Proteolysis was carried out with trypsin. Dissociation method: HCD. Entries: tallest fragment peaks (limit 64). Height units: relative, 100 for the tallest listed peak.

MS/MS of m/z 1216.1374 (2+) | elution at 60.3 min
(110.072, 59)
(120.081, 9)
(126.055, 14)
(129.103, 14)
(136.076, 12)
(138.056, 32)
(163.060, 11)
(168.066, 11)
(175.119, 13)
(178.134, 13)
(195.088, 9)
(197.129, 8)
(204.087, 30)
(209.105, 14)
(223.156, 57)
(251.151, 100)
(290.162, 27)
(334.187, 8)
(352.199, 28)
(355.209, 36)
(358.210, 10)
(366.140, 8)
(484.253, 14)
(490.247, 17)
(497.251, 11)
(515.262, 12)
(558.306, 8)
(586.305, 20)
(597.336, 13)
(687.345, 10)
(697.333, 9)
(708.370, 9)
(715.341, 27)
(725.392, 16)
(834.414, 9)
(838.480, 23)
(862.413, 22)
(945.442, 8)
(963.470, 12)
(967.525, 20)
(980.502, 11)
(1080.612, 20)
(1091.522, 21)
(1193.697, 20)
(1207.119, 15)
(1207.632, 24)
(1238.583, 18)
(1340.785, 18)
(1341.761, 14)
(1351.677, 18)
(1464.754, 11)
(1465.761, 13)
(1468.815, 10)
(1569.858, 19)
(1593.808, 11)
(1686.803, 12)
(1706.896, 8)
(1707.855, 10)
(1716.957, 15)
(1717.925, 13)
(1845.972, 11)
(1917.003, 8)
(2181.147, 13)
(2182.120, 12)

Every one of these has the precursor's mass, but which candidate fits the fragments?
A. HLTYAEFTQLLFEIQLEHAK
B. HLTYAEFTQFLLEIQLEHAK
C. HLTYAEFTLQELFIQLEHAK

B (HLTYAEFTQFLLEIQLEHAK). How many b and y ions match? 23 for A, 27 for B and 20 for C.

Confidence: almost certain, 99%
Peak annotations: 355.209 = y3 +HAK, 484.253 = y4 +E, 597.336 = y5 +L, 725.392 = y6 +Q, 838.480 = y7 +I, 967.525 = y8 +E, 1080.612 = y9 +L, 1193.697 = y10 +L, 1468.815 = y12 +QF, 1569.858 = y13 +T, 1716.957 = y14 +F, 1845.972 = y15 +E, 1917.003 = y16 +A, 2181.147 = y18 +TY, 251.151 = b2 +HL, 352.199 = b3 +T, 515.262 = b4 +Y, 586.305 = b5 +A, 715.341 = b6 +E, 862.413 = b7 +F, 963.470 = b8 +T, 1091.522 = b9 +Q, 1238.583 = b10 +F, 1351.677 = b11 +L, 1464.754 = b12 +L, 1593.808 = b13 +E, 1706.896 = b14 +I, 129.103 = y1-H2O, 708.370 = y6-NH3, 334.187 = b3-H2O, 497.251 = b4-H2O, 697.333 = b6-H2O, 945.442 = b8-H2O, 223.156 = a2, 558.306 = a5, 687.345 = a6, 834.414 = a7, 1207.119 = precursor-H2O 2+, 1207.632 = precursor-NH3 2+, 209.105 = int(HA), 110.072 = immonium H, 120.081 = immonium F, 136.076 = immonium Y, 1465.761 = b12 M+1